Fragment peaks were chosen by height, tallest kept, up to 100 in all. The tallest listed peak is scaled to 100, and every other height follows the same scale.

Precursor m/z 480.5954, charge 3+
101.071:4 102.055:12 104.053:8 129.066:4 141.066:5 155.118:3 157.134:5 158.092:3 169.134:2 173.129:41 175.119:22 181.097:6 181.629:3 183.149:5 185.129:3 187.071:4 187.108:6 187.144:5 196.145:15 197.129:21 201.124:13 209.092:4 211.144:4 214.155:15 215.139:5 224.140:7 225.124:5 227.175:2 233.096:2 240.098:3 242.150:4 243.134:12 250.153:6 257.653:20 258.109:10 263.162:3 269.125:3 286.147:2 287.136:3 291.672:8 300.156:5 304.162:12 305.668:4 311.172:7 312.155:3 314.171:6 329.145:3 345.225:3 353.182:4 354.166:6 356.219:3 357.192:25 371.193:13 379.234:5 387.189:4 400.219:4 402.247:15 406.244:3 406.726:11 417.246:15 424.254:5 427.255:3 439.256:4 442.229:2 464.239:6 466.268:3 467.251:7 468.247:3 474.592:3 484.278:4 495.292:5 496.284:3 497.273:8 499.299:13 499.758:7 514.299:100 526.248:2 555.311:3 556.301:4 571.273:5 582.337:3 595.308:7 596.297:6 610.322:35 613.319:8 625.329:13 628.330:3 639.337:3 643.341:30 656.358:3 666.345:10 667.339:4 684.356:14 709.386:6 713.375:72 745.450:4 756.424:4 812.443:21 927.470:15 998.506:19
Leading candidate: QELLEAIEPLER, almost certain
Mods: none
Backbone bonds with an ion: 11 of 11
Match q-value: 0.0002
Measured neutral mass: 1438.764 Da
Fragment annotation: 514.299 y4+ | 643.341 y5+ | 175.119 y1+ | 257.653 y4++ | 417.246 y3+ | 684.356 b6+ | 371.193 b3+ | 625.329 y5-H2O+ | 304.162 y2+ | 102.055 immonium E | 666.345 b6-H2O+ | 258.109 b2+ | 497.273 y4-NH3+ | 613.319 b5+ | 595.308 b5-H2O+ | 467.251 b4-NH3+ | 354.166 b3-NH3+ | 314.171 int LEA | 596.297 b5-NH3+ | 353.182 b3-H2O+ | 484.278 b4+ | 756.424 y6+ | 101.071 a1+ | 400.219 y3-NH3+ | 287.136 y2-NH3+ | 356.219 int ELL | 466.268 b4-H2O+ | 427.255 int LLEA | 656.358 y11++ | 496.284 y4-H2O+ | 240.098 b2-H2O+ | 474.592 precursor-H2O+++ | 158.092 y1-NH3+

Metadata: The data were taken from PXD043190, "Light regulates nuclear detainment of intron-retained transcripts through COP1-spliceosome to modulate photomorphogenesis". Taxon: Arabidopsis thaliana. Conditions of this sample: genotype: DCS3 overexpression (HA tag); treatment: immunoprecipitation bait DCS3 (HA tag). The digestion used trypsin. Note that the data were acquired on Orbitrap Fusion with HCD fragmentation.